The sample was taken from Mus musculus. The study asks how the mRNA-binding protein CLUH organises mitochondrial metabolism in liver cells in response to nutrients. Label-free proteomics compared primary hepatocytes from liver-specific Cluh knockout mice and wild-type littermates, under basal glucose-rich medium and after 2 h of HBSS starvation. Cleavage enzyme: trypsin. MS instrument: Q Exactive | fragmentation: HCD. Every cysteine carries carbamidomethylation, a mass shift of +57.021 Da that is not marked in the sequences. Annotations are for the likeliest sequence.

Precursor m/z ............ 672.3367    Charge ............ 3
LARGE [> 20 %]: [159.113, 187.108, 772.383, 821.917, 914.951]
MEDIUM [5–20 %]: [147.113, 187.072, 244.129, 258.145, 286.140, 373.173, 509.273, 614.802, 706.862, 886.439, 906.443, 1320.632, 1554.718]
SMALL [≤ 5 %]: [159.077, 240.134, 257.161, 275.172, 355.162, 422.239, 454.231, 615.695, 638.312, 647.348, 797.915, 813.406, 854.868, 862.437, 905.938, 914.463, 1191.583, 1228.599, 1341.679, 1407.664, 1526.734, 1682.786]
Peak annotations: y1 +K at 147.113; y2 +Q at 275.172; y3 +F at 422.239; y4 +S at 509.273; y5 +E at 638.312; y10 at 1228.599; y10^2+ at 614.802; y11 +I at 1341.679; y12^2+ +A at 706.862; y13^2+ +M at 772.383; y14^2+ +V at 821.917; y15^2+ +E at 886.439; y16^2+ +G at 914.951; b2 +SV at 187.108; b3 +G at 244.129; b4 +E at 373.173; y2-18 at 257.161; y2-17 at 258.145; y13-17 at 1526.734; y14-17^2+ at 813.406; y16-18^2+ at 905.938; y16-17^2+ at 906.443; b4-18 at 355.162; b5-18 at 454.231; a2 at 159.113; internal GE-28 at 159.077; internal GE at 187.072; internal VGE at 286.140
Peptide call: SVGEVMAIGRTFEESFQK
How sure: 99%
Not ruled out: none close
Formula: C88H139N23O29S
Precursor mass error: +2.6 ppm
Share of listed intensity explained: 91%
Source protein: Carbamoyl-phosphate synthase [ammonia], mitochondrial (Cps1, Q8C196)
Position in protein: 794-811
Precursor neutral mass: 2013.988 Da